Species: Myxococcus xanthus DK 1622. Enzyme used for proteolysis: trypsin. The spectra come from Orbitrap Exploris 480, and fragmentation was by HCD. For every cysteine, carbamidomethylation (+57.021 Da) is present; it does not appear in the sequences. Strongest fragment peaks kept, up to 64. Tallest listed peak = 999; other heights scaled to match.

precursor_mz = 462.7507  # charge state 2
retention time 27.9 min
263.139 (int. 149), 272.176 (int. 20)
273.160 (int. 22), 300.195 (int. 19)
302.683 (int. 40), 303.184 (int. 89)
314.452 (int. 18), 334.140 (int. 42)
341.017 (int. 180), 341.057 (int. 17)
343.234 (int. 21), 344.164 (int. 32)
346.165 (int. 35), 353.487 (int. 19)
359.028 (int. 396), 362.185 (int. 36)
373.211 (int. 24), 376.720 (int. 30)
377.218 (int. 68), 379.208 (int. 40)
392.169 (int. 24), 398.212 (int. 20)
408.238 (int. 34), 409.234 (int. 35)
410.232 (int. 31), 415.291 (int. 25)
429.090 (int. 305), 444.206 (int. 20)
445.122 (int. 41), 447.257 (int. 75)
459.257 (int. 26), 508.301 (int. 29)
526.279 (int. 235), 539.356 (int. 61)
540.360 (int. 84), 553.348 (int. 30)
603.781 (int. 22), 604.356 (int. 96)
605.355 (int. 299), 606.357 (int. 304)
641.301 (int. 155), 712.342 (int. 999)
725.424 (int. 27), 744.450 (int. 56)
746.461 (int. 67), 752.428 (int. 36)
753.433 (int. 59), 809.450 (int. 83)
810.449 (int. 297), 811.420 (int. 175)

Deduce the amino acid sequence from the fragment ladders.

Precursor: m/z 462.7507; charge: 2+; neutral mass: 923.487 Da.

y ions: C-terminus first, starting mass water plus a proton (19.018):
y 379.208: +360.190 = an unresolved gap
y 526.279: +147.071 = F
y 641.301: +115.022 = D
y 712.342: +71.041 = A
y 811.420: +99.078 = V
Delta (MH+ - last y): 113.07 = L/I

From these steps alone: LVADF<gap 360.190>. L stands for leucine or isoleucine, which have the same mass.

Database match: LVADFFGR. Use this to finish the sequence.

360.190 = FGR (calculated 360.191)
Calculated mass 923.487 Da; observed 923.487 Da.

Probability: 99%
Fragment assignments: y6 712.342; y4 526.279; y7 811.420; y5 641.301; int(ADF) 334.140; y3 379.208; y3-17 362.185